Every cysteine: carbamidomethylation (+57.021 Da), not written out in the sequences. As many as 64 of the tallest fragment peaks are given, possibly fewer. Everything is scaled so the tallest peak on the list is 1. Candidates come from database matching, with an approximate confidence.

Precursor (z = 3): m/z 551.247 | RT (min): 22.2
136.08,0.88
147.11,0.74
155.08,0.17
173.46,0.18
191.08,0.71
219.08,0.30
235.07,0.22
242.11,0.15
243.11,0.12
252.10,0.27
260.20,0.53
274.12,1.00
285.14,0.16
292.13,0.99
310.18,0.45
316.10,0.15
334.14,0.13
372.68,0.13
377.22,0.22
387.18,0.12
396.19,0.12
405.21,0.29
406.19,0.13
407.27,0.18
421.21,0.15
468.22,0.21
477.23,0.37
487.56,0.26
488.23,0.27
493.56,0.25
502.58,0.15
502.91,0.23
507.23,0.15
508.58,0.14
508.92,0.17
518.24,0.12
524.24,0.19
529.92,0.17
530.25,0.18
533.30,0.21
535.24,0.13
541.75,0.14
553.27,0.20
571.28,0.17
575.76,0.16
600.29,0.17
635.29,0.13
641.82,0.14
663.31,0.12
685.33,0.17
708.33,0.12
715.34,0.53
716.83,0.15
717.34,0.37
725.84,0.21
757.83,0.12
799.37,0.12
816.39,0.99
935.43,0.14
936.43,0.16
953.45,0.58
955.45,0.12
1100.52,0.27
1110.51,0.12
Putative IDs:
- M(ox)ASM(ox)VFHTYNQYK | 99%
Elemental formula: C73H106N18O22S2
Explained intensity: 60%
Cleavages seen: 8 of 12
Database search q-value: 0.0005
Measured neutral mass: 1650.719 Da
Fragment annotation: 136.08 is imm. Y, 147.11 is y1, 155.08 is b2-CH4SO, 191.08 is a2, 219.08 is b2, 235.07 is int. SM(ox), 242.11 is b3-CH4SO, 243.11 is int. NQ, 285.14 is int. FH, 292.13 is int. QY, 310.18 is y2, 334.14 is int. SM(ox)V, 421.21 is y3-NH3, 468.22 is y7-H2O²⁺, 477.23 is y7²⁺, 507.23 is int. TYNQ, 529.92 is p-CH4SO³⁺, 530.25 is p-CH4SO³⁺ M+1, 535.24 is y4-NH3, 541.75 is y8-H2O²⁺, 600.29 is y9²⁺, 635.29 is b6-CH4SO, 685.33 is y11-CH4SO²⁺, 708.33 is y11-H2O²⁺, 715.34 is y5, 717.34 is y11²⁺, 799.37 is y6-NH3, 816.39 is y6, 935.43 is y7-H2O, 936.43 is y7-NH3, 953.45 is y7, 1100.52 is y8

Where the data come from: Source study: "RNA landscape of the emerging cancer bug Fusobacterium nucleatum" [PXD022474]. Sample from Fusobacterium nucleatum subsp. nucleatum ATCC 23726. Conditions of this sample: strain: ATCC 23726. Proteolytic enzyme: trypsin. Note that the data were acquired on Orbitrap Fusion with HCD fragmentation.